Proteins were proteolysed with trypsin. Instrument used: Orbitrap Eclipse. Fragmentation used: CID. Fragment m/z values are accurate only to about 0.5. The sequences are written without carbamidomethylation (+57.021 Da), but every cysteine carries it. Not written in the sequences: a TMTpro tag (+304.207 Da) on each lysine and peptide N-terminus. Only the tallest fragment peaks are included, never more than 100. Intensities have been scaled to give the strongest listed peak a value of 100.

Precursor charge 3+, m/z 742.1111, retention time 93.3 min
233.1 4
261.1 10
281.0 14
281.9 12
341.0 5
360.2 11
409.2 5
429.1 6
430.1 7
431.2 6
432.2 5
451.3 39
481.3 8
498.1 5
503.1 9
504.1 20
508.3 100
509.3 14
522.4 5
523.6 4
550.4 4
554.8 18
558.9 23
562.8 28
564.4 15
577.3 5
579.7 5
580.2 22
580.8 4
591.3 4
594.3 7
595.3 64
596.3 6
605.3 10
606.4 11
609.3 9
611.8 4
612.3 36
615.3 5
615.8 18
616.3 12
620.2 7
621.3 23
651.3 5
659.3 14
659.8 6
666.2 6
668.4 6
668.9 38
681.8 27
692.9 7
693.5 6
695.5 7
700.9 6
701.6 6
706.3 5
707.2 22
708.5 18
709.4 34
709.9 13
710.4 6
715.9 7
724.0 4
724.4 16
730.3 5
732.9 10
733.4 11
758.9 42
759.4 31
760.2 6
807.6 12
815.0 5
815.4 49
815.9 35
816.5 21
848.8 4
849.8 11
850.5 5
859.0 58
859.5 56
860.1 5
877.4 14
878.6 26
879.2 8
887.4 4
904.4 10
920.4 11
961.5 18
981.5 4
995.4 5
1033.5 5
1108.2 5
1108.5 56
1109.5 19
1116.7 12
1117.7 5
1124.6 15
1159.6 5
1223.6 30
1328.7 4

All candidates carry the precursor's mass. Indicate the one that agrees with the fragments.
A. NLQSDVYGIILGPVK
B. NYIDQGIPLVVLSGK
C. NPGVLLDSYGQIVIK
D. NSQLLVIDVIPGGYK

B (NYIDQGIPLVVLSGK). Ion matches (b and y): 7 for A, 11 for B, 8 for C and 3 for D.

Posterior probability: 99%
Matched peaks:
mz,ion
451.3,y1
508.3,y2
509.3,y2 13C
554.8,b7++
558.9,y8++
564.4,b2-H2O
577.3,y3-H2O
595.3,y3
596.3,y3 13C
606.4,y9-H2O++
615.8,y9++
695.5,b3
708.5,y4
709.4,b10++
758.9,b11++
807.6,y5
815.4,b12++
859.0,b13++
878.6,b14-H2O++
920.4,b5-H2O
995.4,b6
1108.5,b7
1109.5,b7 13C
1116.7,y8
1117.7,y8 13C